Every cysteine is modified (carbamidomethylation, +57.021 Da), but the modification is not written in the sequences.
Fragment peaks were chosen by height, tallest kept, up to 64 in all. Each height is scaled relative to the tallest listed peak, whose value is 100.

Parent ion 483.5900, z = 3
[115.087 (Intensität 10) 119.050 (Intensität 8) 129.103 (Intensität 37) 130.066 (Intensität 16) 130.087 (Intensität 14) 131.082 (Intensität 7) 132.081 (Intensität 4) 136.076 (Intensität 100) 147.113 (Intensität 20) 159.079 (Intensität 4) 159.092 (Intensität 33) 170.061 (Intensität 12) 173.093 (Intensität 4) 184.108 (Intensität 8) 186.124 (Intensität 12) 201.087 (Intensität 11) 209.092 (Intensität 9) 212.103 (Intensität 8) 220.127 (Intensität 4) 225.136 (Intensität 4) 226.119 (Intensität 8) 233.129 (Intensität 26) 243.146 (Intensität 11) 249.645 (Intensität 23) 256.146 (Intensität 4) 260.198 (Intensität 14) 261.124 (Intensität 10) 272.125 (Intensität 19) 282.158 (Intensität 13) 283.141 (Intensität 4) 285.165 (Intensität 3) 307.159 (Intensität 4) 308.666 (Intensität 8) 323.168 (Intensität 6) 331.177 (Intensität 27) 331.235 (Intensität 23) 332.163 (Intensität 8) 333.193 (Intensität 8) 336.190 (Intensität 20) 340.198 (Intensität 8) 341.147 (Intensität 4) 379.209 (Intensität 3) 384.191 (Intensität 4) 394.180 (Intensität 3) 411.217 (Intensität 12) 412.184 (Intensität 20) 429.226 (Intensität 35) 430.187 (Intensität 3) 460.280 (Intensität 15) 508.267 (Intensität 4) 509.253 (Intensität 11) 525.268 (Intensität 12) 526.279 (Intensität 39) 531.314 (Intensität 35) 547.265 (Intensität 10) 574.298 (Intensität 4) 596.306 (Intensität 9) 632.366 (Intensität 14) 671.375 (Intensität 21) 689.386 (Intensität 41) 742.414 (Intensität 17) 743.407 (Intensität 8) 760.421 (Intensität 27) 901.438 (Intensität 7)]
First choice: GGKWPYAGTAEAIK (very strong)
Elemental formula: C67H101N17O19; Theoretical neutral mass: 1447.7460 Da; Explained intensity: 71%; Bond coverage: 11 of 13; From protein: Glutamine amidotransferase-like class 1 domain-containing protein 3, mitochondrial (GATD3, P0DPI2); Taxon: Homo sapiens; Neutral mass: 1447.748 Da; Order taken from the database: G1-K3
Peaks accounted for: 129.103: y1-H2O, 130.087: y1-NH3, 131.082: internal GT-CO, 136.076: Y immonium, 147.113: y1, 159.079: internal GT, 159.092: W immonium, 173.093: internal TA, 186.124: internal GK, 201.087: internal AE, 225.136: b3-H2O, 226.119: b3-NH3, 233.129: internal PY-CO, 243.146: b3, 260.198: y2, 261.124: internal PY, 272.125: internal AEA, 331.235: y3, 332.163: internal PYA, 336.190: y7-H2O++, 411.217: b4-H2O, 429.226: b4, 460.280: y4, 508.267: b5-H2O, 509.253: b5-NH3, 526.279: b5, 531.314: y5, 632.366: y6, 671.375: y7-H2O, 689.386: y7, 742.414: y8-H2O, 760.421: y8

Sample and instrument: The sample under study is from Homo sapiens. Dissociation method: HCD.